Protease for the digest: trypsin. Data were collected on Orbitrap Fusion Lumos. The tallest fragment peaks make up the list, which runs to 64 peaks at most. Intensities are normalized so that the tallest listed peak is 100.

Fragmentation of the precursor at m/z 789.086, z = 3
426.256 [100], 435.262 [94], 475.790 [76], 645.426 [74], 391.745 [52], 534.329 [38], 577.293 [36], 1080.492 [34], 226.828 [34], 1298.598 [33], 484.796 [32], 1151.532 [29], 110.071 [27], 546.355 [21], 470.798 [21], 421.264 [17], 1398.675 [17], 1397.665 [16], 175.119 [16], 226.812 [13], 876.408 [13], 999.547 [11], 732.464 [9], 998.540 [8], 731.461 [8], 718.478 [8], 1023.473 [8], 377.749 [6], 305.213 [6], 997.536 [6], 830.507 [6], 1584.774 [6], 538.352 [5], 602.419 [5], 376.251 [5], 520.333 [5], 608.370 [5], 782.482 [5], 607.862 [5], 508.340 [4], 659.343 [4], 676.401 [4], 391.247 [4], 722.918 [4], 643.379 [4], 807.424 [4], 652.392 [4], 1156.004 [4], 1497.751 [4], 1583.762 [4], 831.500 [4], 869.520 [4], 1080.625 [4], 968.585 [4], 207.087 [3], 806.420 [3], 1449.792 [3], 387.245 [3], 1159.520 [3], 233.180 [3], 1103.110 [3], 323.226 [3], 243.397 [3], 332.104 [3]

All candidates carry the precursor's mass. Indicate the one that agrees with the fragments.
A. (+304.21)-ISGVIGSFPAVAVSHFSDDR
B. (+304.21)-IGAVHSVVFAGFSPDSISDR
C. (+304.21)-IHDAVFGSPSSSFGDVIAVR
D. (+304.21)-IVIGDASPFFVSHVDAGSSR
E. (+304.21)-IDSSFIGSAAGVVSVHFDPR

Choice B, (+304.21)-IGAVHSVVFAGFSPDSISDR. Count the b and y ions that match: 1 for A, 20 for B, 1 for C, 1 for D and 1 for E.

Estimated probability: 0.99
Matched peaks: 175.119 = y1 | 577.293 = y5 | 876.408 = y8 | 1023.473 = y9 | 1080.492 = y10 | 1151.532 = y11 | 1298.598 = y12 | 1397.665 = y13 | 1583.762 = y15 | 546.355 = b3 | 645.426 = b4 | 782.482 = b5 | 391.745 = b5++ | 869.520 = b6 | 435.262 = b6++ | 968.585 = b7 | 484.796 = b7++ | 534.329 = b8++ | 607.862 = b9++ | 643.379 = b10++ | 426.256 = b6-H2O++ | 475.790 = b7-H2O++ | 110.071 = immonium H | 305.213 = intact tag | 608.370 = b9++ isotope | 1398.675 = y13 isotope | 1584.774 = y15 isotope
Probable second peptide in the scan: (+304.21)-ALLEFDDQEPQLQNEIR (3+, m/z 788.08): 602.419 = b3 | 659.343 = y5 | 731.461 = b4 | 997.536 = y8